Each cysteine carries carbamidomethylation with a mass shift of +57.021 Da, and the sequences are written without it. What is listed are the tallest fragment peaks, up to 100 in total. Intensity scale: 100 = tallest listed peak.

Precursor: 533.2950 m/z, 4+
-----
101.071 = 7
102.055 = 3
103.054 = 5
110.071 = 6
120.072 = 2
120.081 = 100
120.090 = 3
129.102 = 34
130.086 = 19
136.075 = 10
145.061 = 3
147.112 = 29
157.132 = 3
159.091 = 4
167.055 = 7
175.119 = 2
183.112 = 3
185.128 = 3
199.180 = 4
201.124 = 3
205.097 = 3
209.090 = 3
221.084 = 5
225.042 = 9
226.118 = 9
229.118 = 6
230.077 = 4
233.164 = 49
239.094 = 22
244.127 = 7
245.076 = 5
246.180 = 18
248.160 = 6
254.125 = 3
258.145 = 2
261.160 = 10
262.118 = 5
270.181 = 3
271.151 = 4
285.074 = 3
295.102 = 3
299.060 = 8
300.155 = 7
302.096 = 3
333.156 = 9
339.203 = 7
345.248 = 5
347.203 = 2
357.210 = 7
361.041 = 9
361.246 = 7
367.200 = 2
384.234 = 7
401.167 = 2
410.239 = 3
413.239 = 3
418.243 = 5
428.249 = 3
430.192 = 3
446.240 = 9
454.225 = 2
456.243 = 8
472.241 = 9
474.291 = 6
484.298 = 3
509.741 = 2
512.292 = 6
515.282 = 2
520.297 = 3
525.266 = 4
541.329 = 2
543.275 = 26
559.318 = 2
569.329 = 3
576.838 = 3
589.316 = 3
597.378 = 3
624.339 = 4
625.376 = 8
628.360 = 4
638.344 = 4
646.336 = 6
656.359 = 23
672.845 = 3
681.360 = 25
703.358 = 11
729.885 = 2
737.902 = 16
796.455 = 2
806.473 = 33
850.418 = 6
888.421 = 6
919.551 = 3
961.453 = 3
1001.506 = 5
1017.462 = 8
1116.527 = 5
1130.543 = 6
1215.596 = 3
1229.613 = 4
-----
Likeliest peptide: DKLDALINRIQFGGDEVVK (0.99)
PTMs: none; Precursor error: +1.3 ppm; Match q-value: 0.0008; Precursor neutral mass: 2129.151 Da; Order taken from the database: D1-K2, Q11-F12
Ion assignments:
imm Q	101.071
imm E	102.055
imm F	120.081
y1-18	129.102
y1-17	130.086
y1	147.112
internal AL-28	157.132
internal AL	185.128
internal LD-28	201.124
internal FG	205.097
b2-18	226.118
internal LD	229.118
internal GGD	230.077
b2	244.127
internal DE	245.076
y2	246.180
internal FGG	262.118
internal NR	271.151
internal LDA	300.155
internal GDE	302.096
internal QFG	333.156
b3-18	339.203
y3	345.248
b9^3	347.203
b3	357.210
internal INR	384.234
internal GDEV	401.167
internal LDAL	413.239
internal KLDA	428.249
internal IQFG	446.240
b4-18	454.225
b4	472.241
y4	474.291
internal NRIQ	512.292
a5	515.282
b9^2	520.297
b5-18	525.266
b5	543.275
b10^2	576.838
y5	589.316
y11^2	624.339
a6	628.360
b6-18	638.344
y6	646.336
b6	656.359
y12-17^2	672.845
y12^2	681.360
y7	703.358
y13^2	737.902
y9-17	961.453

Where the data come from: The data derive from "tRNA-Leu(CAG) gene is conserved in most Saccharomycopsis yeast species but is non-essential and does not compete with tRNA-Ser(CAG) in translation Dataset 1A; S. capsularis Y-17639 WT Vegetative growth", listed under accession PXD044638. Taxon: Saccharomycopsis capsularis. Recorded for this sample: strain: NRRL Y-17639; genotype: wild type; material: cells; medium: YPD agar; time: vegetative growth, 3 days. Digestion enzyme: trypsin. Run on Q Exactive, fragmented with HCD.